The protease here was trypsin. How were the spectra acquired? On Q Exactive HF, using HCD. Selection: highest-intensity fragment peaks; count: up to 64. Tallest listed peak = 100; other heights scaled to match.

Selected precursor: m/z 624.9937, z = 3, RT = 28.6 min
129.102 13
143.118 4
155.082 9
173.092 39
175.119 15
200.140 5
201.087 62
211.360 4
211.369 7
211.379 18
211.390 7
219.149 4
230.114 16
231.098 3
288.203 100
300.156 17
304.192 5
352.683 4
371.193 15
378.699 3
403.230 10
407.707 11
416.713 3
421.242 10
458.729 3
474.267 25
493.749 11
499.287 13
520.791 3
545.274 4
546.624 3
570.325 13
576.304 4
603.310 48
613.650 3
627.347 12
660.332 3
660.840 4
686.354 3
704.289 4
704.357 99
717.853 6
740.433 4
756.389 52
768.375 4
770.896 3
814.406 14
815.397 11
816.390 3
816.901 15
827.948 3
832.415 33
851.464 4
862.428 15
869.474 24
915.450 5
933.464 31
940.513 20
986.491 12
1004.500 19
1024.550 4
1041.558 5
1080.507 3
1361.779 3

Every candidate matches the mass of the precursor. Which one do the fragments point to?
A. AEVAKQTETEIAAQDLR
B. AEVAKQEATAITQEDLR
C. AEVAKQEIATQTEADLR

C fits best.

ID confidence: 0.99
Fragment assignments: y1 = 175.119; y2 = 288.203; y3 = 403.230; y4 = 474.267; y5 = 603.310; y6 = 704.357; y6 2+ = 352.683; y7 = 832.415; y7 2+ = 416.713; y8 = 933.464; y9 = 1004.500; b2 = 201.087; b3 = 300.156; b4 = 371.193; b5 = 499.287; b6 = 627.347; b7 = 756.389; b7 2+ = 378.699; b8 = 869.474; b9 = 940.513; b10 = 1041.558; y6-H2O = 686.354; y7-H2O = 814.406; y7-NH3 = 815.397; y7-H2O 2+ = 407.707; y8-H2O = 915.450; y9-H2O = 986.491; y9-H2O 2+ = 493.749; y15-H2O 2+ = 827.948; b8-H2O = 851.464; b11-H2O 2+ = 576.304; a2 = 173.092; int AK = 200.140; int TQ = 230.114; int TE = 231.098